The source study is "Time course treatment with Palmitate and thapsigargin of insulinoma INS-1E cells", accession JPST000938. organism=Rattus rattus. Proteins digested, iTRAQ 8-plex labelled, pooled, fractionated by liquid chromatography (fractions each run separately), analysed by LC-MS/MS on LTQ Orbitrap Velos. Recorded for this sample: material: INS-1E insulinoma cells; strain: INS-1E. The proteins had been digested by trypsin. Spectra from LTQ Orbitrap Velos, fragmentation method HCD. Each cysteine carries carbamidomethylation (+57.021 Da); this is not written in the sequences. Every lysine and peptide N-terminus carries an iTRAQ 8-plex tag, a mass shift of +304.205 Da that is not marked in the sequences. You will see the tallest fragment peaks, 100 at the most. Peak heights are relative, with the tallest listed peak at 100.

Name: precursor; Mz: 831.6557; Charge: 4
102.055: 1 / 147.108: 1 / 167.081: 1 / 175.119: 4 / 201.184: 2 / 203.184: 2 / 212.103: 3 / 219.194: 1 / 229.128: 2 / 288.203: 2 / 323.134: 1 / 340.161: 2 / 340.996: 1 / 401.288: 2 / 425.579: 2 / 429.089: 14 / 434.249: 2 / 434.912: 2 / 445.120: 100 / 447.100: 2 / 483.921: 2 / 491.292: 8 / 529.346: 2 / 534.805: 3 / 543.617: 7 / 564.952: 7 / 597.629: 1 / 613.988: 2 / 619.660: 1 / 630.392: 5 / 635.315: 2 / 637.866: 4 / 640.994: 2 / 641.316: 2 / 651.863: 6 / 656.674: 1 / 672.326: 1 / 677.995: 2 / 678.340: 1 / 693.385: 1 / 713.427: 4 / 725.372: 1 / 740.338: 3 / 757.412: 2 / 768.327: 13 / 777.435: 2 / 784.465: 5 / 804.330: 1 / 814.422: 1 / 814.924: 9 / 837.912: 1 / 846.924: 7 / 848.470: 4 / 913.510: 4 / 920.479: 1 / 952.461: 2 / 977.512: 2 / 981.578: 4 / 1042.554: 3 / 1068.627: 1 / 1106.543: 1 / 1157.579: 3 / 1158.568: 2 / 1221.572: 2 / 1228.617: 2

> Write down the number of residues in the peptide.
Peptide length = 23 residues.

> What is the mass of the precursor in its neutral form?
(m/z − 1.00728) × 4 = 3322.594 Da.

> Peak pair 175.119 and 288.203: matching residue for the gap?
Measured gap 113.084 versus residue mass 113.084: a match to leucine or isoleucine (L/I).

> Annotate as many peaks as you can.
491.29 [b3(2+)], 564.95 [b9(3+)], 846.92 [b9(2+)], 651.86 [b6(2+)], 784.47 [y7-CH4SO], 630.39 [y5], 848.47 [y7], 913.51 [y8-CH4SO], 175.12 [y1], 713.43 [y6-CH4SO], 981.58 [b3], 534.81 [b4(2+)], 1157.58 [y10-CH4SO], 1042.55 [y9-CH4SO], 288.20 [y2], 635.32 [b11(3+)], 340.16 [internal PNQ], 1221.57 [y10], 529.35 [y4], 1158.57 [y10-CH4SO M+1], 678.00 [b12(3+)], 483.92 [b7(3+)], 977.51 [y8], 401.29 [y3], 1228.62 [y11-CH4SO], 777.44 [y6], 952.46 [b11(2+)], 434.91 [b6(3+)], 434.25 [b1], 1106.54 [y9], 678.34 [b12(3+) M+1], 725.37 [b7(2+)], 837.91 [b9-H2O(2+)], 1068.63 [b4], 102.06 [immonium E]

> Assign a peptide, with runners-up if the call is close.
EKDSPHM[+15.9949]QDPNQADEEAM[+15.9949]TQIIR
Estimated confidence: almost certain

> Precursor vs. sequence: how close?
The computed m/z is 831.6578; the error is therefore -2.5 ppm.

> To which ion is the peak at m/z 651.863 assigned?
The identity of the m/z 651.863 peak is b6(2+): the first 6 residues (EKDSPH), charge 2+.

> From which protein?
Nuclear transcription factor Y subunit alpha (Nfya, P18576, Rattus norvegicus), residues 317 to 339.

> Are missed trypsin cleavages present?
No cut occurred after K2, so the count is 1.